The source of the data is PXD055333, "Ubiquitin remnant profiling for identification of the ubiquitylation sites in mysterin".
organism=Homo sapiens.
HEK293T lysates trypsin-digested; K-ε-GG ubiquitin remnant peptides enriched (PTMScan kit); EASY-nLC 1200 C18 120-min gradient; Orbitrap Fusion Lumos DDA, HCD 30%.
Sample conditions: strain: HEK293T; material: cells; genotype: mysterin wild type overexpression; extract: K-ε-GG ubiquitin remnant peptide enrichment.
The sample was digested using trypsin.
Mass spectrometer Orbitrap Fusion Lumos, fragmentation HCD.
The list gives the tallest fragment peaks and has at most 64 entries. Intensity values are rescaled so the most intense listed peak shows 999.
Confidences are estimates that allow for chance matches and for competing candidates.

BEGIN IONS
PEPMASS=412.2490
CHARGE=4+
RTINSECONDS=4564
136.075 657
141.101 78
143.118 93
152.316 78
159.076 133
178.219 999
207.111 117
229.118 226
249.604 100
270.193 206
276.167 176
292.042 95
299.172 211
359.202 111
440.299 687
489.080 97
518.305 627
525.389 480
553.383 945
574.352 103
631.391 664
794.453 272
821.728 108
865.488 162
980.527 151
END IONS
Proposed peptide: RILGLLDAYLK[+114.0429]TR 0.99
PTMs: a diglycine remnant of ubiquitin on K11
Formula: C74H128N22O20
Theoretical neutral mass: 1644.9675 Da
Precursor mass error: -0.4 ppm
Cleavages seen: 9 of 12
Protein's organism: Homo sapiens
Measured neutral mass: 1644.967 Da
Order taken from the database: R1-I2, L3-G4, T12-R13
Peak identities: 276.167 = y(2), 518.305 = y(3), 631.391 = y(4), 794.453 = y(5), 865.488 = y(6), 980.527 = y(7), 270.193 = b(2), 440.299 = b(4), 553.383 = b(5), 525.389 = a(5), 229.118 = int. LD, 136.075 = imm(Y)